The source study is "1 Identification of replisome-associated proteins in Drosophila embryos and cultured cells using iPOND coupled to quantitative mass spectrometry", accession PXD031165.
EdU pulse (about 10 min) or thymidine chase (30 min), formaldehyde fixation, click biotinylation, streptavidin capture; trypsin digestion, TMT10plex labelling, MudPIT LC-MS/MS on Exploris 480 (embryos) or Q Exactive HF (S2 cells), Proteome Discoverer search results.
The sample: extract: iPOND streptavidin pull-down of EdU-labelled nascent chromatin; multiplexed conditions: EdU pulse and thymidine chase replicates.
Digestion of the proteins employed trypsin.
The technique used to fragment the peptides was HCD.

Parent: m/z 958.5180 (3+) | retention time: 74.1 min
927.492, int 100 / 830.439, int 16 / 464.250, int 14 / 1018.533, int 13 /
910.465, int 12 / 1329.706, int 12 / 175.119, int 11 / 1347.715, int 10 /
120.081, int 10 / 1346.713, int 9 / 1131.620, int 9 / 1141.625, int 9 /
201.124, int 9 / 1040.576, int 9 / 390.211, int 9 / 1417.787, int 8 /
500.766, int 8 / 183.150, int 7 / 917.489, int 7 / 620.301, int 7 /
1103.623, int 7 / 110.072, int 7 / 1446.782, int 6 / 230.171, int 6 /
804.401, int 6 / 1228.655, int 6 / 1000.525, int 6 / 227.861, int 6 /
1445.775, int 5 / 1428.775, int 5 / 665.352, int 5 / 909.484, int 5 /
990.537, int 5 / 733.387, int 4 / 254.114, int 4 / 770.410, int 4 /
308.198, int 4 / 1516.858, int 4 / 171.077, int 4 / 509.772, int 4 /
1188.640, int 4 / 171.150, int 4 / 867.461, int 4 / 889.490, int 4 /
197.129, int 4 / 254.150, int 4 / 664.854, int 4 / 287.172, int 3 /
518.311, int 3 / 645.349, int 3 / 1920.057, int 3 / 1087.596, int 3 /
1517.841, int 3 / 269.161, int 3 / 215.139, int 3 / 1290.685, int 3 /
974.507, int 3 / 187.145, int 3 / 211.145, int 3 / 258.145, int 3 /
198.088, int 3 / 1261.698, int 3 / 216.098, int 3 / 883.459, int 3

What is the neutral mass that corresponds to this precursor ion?
2872.532 Da, where the mass equals 3 times (m/z − 1.00728).

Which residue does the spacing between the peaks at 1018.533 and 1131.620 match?
The interval measures 113.087 and matches leucine or isoleucine (L/I), residue mass 113.084.

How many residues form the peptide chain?
Peptide length = 27 residues.

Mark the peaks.
y1 at 175.119; y3 at 390.211; y5 at 620.301; y6 at 733.387; y7 at 830.439; y8 at 927.492; y8^2 at 464.250; y9 at 1040.576; y10 at 1141.625; y11 at 1228.655; y12 at 1329.706; y12^2 at 665.352; y13 at 1428.775; b4 at 518.311; b7 at 804.401; b8 at 917.489; b9 at 1018.533; b9^2 at 509.772; b10 at 1131.620; b11 at 1188.640; b12^2 at 645.349; b13 at 1346.713; b14 at 1445.775; y8-H2O at 909.484; y8-NH3 at 910.465; b9-H2O at 1000.525; b9-H2O^2 at 500.766; b13-H2O^2 at 664.854; a8 at 889.490; a9 at 990.537; a10 at 1103.623; a14 at 1417.787; LP-CO internal at 183.150; TL-CO internal at 187.145; TL-H2O internal at 197.129; SQ-H2O internal at 198.088; VT internal at 201.124; LP internal at 211.145; TL internal at 215.139; SQ internal at 216.098; TGV internal at 258.145; LPP internal at 308.198; F immonium at 120.081; b13+i at 1347.715; b14+i at 1446.782

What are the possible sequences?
{"FTLRDGNLTLGTGVVTSTLPPLTESQR": "secure"}

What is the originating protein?
Elongation factor Tu (EfTuM, Q86NS6), residues 445 to 471 (not unique: other genes encoding it, 1).

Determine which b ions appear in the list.
b4, b7, b8, b9, b10, b11, b12, b13 and b14.